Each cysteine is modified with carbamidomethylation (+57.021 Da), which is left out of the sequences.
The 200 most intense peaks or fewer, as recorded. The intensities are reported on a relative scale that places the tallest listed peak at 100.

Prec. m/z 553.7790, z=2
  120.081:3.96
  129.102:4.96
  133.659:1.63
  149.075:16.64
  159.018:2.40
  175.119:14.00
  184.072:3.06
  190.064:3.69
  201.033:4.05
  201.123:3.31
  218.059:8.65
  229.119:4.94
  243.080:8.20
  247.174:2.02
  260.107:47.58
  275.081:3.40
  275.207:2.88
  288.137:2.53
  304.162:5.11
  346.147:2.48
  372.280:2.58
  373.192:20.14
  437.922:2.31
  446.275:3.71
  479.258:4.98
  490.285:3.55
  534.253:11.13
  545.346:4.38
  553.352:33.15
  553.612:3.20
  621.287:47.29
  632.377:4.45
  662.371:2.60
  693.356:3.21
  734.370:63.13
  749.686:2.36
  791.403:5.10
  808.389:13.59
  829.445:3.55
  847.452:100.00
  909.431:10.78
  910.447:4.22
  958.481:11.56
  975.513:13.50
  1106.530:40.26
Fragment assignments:
y1+: 175.119
y2+: 304.162
y4+: 534.253
y5+: 621.287
y6+: 734.370
y7+: 847.452
y8+: 975.513
b2+: 260.107
b3+: 373.192
y7-H2O+: 829.445
y8-NH3+: 958.481
y8-H2O++: 479.258
b2-NH3+: 243.080
int. LS: 201.123
First choice: MQLLSTEER
Confidence: 0.99
Modified residues: none; Elemental formula: C45H79N13O17S; Calculated monoisotopic mass: 1105.5438 Da; Precursor error: -0.3 ppm; Intensity explained: 63%; Organism: Trichoplusia ni; Neutral mass: 1105.543 Da

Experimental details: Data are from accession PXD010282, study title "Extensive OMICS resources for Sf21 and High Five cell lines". Species listed for the study: Spodoptera frugiperda and Trichoplusia ni. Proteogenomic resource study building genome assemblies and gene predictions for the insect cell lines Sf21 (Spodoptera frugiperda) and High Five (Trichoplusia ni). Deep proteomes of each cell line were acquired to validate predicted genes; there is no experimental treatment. Sample conditions: strain: High Five; material: cells; extract: tryptic peptides, high pH reversed-phase prefractionated; method: MaxQuant Andromeda peak list, HCD FTMS. Protease used: trypsin. Charge deconvolution was applied to those fragments whose charge was readable.